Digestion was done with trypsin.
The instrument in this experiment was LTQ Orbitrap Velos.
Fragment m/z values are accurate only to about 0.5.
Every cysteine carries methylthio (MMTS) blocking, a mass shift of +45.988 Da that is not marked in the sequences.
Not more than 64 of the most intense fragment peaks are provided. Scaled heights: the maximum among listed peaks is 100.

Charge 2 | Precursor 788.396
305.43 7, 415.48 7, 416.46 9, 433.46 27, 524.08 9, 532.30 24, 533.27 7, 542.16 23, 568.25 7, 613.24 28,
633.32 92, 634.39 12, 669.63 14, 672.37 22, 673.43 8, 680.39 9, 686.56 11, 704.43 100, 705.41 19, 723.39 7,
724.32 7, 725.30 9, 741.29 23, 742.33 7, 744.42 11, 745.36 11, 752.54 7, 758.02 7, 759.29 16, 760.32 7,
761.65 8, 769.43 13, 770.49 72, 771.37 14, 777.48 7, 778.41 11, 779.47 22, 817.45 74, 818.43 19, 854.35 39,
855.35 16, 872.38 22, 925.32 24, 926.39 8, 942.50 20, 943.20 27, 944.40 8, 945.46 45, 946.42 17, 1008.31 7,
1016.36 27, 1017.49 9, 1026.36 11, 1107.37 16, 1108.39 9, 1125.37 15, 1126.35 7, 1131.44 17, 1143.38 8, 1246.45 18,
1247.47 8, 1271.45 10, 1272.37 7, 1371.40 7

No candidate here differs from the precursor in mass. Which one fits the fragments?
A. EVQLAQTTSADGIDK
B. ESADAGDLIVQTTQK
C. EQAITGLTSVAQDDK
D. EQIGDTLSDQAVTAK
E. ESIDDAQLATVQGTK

It's E: ESIDDAQLATVQGTK. How many b and y ions does each candidate match? 4 for A, 6 for B, 3 for C, 1 for D and 17 for E.

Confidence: 0.99
Fragment ions: y5 532.30, y5 13C 533.27, b5-H2O 542.16, b6-H2O 613.24, y6 633.32, y6 13C 634.39, y13(2+) 680.39, y7 704.43, y7 13C 705.41, b7-H2O 741.29, b7 759.29, b7 13C 760.32, precursor-H2O(2+) 779.47, y8 817.45, y8 13C 818.43, b8-H2O 854.35, b8 872.38, b9-H2O 925.32, y9 945.46, y9 13C 946.42, y10 or a10 1016.36, b10-H2O 1026.36, b11-H2O 1125.37, y11 1131.44, b11 1143.38, y12 1246.45, y12 13C 1247.47, b12 1271.45, b12 13C 1272.37